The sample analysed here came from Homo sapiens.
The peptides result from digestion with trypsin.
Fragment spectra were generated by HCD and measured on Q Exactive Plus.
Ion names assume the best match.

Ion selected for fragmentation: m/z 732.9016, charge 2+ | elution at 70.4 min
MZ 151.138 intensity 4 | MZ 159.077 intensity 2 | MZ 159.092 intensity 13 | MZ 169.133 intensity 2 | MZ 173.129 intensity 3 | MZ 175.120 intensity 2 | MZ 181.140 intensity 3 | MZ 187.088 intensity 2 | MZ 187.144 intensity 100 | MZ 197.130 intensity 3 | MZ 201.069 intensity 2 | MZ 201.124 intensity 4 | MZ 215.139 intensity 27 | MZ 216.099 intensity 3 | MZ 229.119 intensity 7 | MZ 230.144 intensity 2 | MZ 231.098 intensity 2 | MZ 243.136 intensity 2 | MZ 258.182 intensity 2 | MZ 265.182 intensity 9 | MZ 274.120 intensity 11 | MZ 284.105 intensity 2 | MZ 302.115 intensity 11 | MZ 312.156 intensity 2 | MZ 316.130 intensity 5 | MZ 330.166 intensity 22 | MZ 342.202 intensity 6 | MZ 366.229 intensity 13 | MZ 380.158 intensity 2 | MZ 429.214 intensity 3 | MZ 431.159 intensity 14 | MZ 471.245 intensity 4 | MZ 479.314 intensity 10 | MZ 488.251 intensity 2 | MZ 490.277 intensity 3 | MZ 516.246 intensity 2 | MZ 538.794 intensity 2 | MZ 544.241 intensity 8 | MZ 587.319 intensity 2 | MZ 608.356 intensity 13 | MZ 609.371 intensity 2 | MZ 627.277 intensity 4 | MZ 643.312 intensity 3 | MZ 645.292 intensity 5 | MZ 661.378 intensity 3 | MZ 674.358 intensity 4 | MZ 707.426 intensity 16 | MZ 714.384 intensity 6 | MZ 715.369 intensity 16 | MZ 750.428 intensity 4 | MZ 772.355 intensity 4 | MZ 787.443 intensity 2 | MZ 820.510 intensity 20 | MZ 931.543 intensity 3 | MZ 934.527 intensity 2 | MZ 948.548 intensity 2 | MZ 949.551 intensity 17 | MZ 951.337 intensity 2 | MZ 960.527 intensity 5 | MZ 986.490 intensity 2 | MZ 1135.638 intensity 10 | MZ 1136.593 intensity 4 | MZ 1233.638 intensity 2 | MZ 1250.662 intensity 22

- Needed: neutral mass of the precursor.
  1463.789 Da, where the mass equals 2 times (m/z − 1.00728).

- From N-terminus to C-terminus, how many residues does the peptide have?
  12 amino acid residues.

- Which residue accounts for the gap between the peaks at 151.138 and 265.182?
  Between the peaks lies a gap of 114.044, matching asparagine (N), for which the residue mass is 114.043.

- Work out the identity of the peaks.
  187.144 a2, 215.139 b2, 1250.662 y10, 330.166 b3, 820.510 y7, 949.551 y8, 707.426 y6, 431.159 int DWE, 159.092 Imm-W, 608.356 y5, 366.229 y3, 302.115 int DW, 274.120 int DW-CO, 479.314 y4, 1135.638 y9, 265.182 y2, 544.241 int LDWE, 229.119 int LD, 342.202 int EIV, 316.130 int WE, 645.292 b5, 151.138 y1, 201.124 int LD-CO, 471.245 int EIVE, 627.277 b5-H2O, 197.130 b2-H2O, 216.099 int TN, 931.543 y8-H2O, 429.214 int WEI, 488.251 a4, 243.136 int EI, 516.246 b4, 312.156 b3-H2O, 1233.638 y10-NH3, 986.490 b8

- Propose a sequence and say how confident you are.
  TLDWEIVELTNK[Label:2H(4)] - 0.99